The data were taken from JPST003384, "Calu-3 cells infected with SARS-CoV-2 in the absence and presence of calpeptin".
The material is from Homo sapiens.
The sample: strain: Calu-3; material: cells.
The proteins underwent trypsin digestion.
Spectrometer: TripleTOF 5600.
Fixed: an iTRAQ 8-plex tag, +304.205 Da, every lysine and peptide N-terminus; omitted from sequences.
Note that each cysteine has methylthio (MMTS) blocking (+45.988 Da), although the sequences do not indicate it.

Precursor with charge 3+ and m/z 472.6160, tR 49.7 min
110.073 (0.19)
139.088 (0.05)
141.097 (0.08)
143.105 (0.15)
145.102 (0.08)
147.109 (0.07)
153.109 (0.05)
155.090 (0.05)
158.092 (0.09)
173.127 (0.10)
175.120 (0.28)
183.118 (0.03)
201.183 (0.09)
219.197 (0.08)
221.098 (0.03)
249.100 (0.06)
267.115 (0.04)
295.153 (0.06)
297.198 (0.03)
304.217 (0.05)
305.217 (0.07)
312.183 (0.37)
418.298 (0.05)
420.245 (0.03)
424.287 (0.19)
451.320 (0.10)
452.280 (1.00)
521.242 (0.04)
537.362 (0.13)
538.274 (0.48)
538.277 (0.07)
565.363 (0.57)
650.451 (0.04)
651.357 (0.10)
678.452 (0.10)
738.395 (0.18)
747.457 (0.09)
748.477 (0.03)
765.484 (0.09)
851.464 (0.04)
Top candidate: FLLSLPEHR (prob. 99%)
Theoretical neutral mass: 1414.8239 Da
Mass error: +1.6 ppm
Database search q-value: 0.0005
Source protein: 26S proteasome non-ATPase regulatory subunit 6 (PSMD6, Q15008)
Species: Homo sapiens
Neutral mass: 1414.826 Da
Fragment annotation: immonium H = 110.073; y1-NH3 = 158.092; y1 = 175.120; y2-NH3 = 295.153; y2 = 312.183; a1 = 424.287; b1 = 452.280; y4-NH3 = 521.242; a2 = 537.362; y4 = 538.274; b2 = 565.363; a3 = 650.451; y5 = 651.357; b3 = 678.452; y6 = 738.395; b4-H2O = 747.457; b4 = 765.484; y7 = 851.464